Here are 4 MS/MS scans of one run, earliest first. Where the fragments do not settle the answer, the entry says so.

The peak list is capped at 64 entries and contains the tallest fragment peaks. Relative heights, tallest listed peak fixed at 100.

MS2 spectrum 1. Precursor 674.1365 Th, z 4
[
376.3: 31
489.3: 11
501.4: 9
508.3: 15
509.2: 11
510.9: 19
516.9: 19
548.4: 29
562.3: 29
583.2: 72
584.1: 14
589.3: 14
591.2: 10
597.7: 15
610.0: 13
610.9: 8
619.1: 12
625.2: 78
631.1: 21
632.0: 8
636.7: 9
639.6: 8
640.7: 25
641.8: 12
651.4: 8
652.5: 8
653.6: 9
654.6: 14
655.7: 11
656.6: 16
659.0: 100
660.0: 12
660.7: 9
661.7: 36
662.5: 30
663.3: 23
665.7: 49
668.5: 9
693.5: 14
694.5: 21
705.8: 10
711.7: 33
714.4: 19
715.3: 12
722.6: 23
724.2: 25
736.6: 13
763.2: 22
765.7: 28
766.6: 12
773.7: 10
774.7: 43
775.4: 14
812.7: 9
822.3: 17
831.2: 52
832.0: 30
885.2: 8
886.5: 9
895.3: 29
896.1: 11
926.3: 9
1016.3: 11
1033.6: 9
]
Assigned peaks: 376.3 y1+ | 501.4 b5++ | 562.3 y2+ | 583.2 b6++ | 693.5 y3+ | 724.2 b9++ | 765.7 y11++ or b10-H2O++ | 774.7 b10++ | 831.2 b11++ | 895.3 b12++ | 1033.6 y6+
Best match: (+229.16)-FAK(+229.16)PVYPGQTLQT(-18.01)EMWK(+229.16)
Conf.: 0.75
Not ruled out: (+229.16)-FAK(+229.16)PVYPGQTLQTE(-18.01)MWK(+229.16) (0.10)
These differ only in where the modification sits.
Source protein: Peroxisomal multifunctional enzyme type 2 (Hsd17b4, P51660) | Organism: Mus musculus

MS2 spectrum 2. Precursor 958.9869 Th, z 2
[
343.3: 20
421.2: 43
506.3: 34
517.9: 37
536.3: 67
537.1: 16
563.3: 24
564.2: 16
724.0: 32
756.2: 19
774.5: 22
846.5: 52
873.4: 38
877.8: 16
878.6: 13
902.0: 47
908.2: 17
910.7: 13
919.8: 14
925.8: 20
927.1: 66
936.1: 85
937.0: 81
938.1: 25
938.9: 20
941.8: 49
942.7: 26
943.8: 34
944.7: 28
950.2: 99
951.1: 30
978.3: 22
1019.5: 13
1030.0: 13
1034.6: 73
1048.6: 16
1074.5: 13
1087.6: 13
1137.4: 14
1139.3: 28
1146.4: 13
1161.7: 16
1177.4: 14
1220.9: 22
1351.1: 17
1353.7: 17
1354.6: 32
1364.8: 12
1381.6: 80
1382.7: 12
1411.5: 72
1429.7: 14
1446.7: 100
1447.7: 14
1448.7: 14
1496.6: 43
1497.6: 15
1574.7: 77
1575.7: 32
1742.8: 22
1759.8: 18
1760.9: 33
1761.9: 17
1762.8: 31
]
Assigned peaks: 343.3 b1+ | 421.2 y3+ | 506.3 b2+ | 536.3 y4+ | 537.1 y4+ isotope | 563.3 b3+ | 950.2 precursor-H2O++ | 1048.6 b8+ | 1353.7 a11+ | 1354.6 y12+ | 1381.6 b11+ | 1382.7 b11+ isotope | 1411.5 y13+ | 1496.6 b12+ | 1497.6 b12+ isotope | 1574.7 y14+ | 1575.7 y14+ isotope | 1742.8 b14+
Best match: (+229.16)-LYGPSS(+27.99)VSFADDFVR
Conf.: 0.40
Not ruled out: (+229.16)-LYGPS(+27.99)SVSFADDFVR (0.40); (+229.16)-LYGPSSVS(+27.99)FADDFVR (0.05)
These differ only in where the modification sits.
Source protein: Serpin H1 (Serpinh1, P19324) | Organism: Mus musculus

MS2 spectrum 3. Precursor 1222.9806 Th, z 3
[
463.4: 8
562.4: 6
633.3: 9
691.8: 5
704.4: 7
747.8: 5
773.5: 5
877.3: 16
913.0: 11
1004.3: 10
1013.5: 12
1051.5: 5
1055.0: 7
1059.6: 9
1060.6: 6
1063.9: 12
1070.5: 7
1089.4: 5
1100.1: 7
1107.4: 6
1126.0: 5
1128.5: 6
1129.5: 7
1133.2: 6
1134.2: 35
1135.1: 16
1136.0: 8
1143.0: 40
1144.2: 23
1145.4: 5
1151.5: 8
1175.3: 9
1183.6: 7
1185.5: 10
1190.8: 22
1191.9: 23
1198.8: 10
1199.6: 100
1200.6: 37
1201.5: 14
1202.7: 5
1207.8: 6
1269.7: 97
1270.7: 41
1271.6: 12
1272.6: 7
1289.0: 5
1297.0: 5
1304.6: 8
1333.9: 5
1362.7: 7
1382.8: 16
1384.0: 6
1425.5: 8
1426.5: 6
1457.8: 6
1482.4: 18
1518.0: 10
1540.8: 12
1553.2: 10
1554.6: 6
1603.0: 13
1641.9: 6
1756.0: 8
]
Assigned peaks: 463.4 y2+ | 562.4 y3+ | 633.3 y4+ | 691.8 y11++ | 704.4 y5+ | 773.5 b5+ | 877.3 b12++ | 913.0 b13++ or y16-H2O++ | 1004.3 b15-H2O++ | 1013.5 b15++ | 1055.0 b16-H2O++ | 1059.6 y8+ | 1060.6 y8+ isotope | 1063.9 b16++ | 1107.4 b17++ | 1128.5 b8+ | 1134.2 b18-H2O++ | 1143.0 b18++ | 1190.8 b19-H2O++ | 1199.6 b19++ | 1269.7 y10+ | 1270.7 y10+ isotope | 1304.6 b21++ | 1382.8 y11+ | 1425.5 b23++ | 1482.4 b24++ | 1518.0 b25++ | 1540.8 y13+ or y26++ | 1553.2 b26++ | 1603.0 b27++ | 1641.9 y14+ | 1756.0 y15+
Best match: (+229.16)-EVESVT(+27.99)PEHC(+125.05)IFASNTSALPINQIAAVSK(+229.16)
Conf.: 0.55
Not ruled out: (+229.16)-EVES(+27.99)VTPEHC(+125.05)IFASNTSALPINQIAAVSK(+229.16) (0.30)
These differ only in where the modification sits.
Source protein: Trifunctional enzyme subunit alpha, mitochondrial (Hadha, Q8BMS1) | Organism: Mus musculus

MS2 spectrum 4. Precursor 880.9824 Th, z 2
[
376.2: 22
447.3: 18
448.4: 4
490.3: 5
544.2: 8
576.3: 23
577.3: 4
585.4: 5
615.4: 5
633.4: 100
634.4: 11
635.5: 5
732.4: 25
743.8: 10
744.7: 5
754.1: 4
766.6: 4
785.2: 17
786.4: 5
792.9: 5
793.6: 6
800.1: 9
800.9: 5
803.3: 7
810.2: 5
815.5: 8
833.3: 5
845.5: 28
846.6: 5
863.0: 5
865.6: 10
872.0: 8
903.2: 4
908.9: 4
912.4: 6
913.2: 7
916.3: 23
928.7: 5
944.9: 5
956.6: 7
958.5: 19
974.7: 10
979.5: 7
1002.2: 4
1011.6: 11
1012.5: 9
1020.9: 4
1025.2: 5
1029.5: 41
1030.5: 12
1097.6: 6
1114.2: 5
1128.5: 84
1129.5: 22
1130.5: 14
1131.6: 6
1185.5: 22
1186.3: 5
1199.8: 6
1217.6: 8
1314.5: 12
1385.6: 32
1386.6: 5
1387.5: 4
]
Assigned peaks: 376.2 y1+ | 447.3 y2+ | 448.4 y2+ isotope | 544.2 b4+ | 576.3 y3+ | 577.3 y3+ isotope | 615.4 y4-H2O+ | 633.4 y4+ | 634.4 y4+ isotope | 732.4 y5+ | 785.2 b7-H2O+ | 786.4 b7-H2O+ isotope | 803.3 b7+ | 845.5 y6+ | 846.6 y6+ isotope | 872.0 precursor-H2O++ | 916.3 b8+ | 958.5 y7+ | 1011.6 y8-H2O+ | 1029.5 y8+ or b9+ | 1128.5 b10+ | 1129.5 b10+ isotope | 1185.5 b11+ | 1186.3 b11+ isotope | 1217.6 y10+ | 1314.5 b12+ | 1385.6 b13+ | 1386.6 b13+ isotope
Best match: C(+125.05)MALSTAILVGEAK(+229.16)
Conf.: 0.99
Elemental formula: C74[13C]4H134N17[15N]O23S2 | Source protein: Methylmalonate-semialdehyde/malonate-semialdehyde dehydrogenase [acylating], mitochondrial (Aldh6a1, Q9EQ20) | Organism: Mus musculus

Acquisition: The sample comes from Mus musculus. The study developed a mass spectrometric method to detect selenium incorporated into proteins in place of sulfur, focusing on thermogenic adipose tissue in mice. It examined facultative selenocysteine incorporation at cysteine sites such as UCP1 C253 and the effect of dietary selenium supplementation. Protease used: trypsin. Instrument used: LTQ Orbitrap Velos. Fragmentation used: CID. Fragment m/z values are accurate only to about 0.5.